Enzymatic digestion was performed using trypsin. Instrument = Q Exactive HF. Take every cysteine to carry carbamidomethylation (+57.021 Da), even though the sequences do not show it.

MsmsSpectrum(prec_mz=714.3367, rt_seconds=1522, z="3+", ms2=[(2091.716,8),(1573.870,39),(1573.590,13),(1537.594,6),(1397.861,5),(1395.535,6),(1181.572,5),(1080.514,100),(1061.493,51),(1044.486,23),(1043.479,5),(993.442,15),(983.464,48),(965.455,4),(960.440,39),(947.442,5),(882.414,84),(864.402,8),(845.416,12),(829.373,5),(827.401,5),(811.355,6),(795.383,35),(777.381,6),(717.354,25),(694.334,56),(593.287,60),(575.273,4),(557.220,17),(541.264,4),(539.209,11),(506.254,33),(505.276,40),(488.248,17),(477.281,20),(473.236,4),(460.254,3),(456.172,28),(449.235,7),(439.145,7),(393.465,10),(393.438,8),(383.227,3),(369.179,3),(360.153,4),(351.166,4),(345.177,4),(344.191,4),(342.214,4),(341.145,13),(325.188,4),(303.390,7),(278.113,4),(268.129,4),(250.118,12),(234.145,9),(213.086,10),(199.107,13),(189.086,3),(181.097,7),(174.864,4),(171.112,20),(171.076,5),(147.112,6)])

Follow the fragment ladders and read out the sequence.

The precursor's neutral mass is 2139.988 Da, given m/z 714.3367 and charge 3+.

y ions, from the C-terminus, starting at water plus a proton (19.018):
y1 147.112: +128.094 = K
y2 234.145: +87.033 = S
y4 449.235: +215.090 = tentatively N + T, or Q + S, order unknown
y5 506.254: +57.019 = G
y6 593.287: +87.033 = S
y7 694.334: +101.047 = T
y8 795.383: +101.049 = T
y9 882.414: +87.031 = S
y10 983.464: +101.050 = T
y11 1080.514: +97.050 = P
y12 1181.572: +101.058 = T
Interval from the last y ion to the full peptide (MH+): 959.42 = an open gap

From a start of one proton (1.007), the b ions read from the N-terminal end:
b(n) 342.214: +341.207 = an open gap
b(n) 505.276: +163.062 = Y
b(n) 717.354: +212.078 = tentatively D + P, order unknown
b(n) 845.416: +128.062 = Q
b(n) 960.440: +115.024 = D
b(n) 1061.493: +101.053 = T

Putting the steps together: (341.207 Da)Y(212.078 Da)QDTPTSTTSG(215.090 Da)SK. This is not a full sequence.

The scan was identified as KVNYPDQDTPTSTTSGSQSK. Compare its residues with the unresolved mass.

KVN accounts for the 341.207 gap (calc. 341.206).
PD accounts for the 212.078 gap (calc. 212.080).
SQ accounts for the 215.090 gap (calc. 215.091).
Whole peptide: calculated 2139.992 Da, measured 2139.988.

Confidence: secure
Assignments: 147.112 -> y1; 171.076 -> int. TS-H2O; 171.112 -> int. TP-CO; 181.097 -> int. TP-H2O; 189.086 -> int. TS; 199.107 -> int. TP; 213.086 -> int. PD; 234.145 -> y2; 250.118 -> int. NY-CO; 278.113 -> int. NY; 325.188 -> b3-NH3; 341.145 -> int. PDQ; 342.214 -> b3; 344.191 -> y3-H2O; 345.177 -> y3-NH3; 360.153 -> int. SGSQ; 449.235 -> y4; 456.172 -> int. PDQD; 477.281 -> a4; 488.248 -> b4-NH3; 505.276 -> b4; 506.254 -> y5; 557.220 -> int. PDQDT; 575.273 -> y6-H2O; 593.287 -> y6; 694.334 -> y7; 717.354 -> b6; 795.383 -> y8; 827.401 -> b7-H2O; 845.416 -> b7; 864.402 -> y9-H2O; 882.414 -> y9; 960.440 -> b8; 965.455 -> y10-H2O; 983.464 -> y10; 1043.479 -> b9-H2O; 1061.493 -> b9; 1080.514 -> y11; 1181.572 -> y12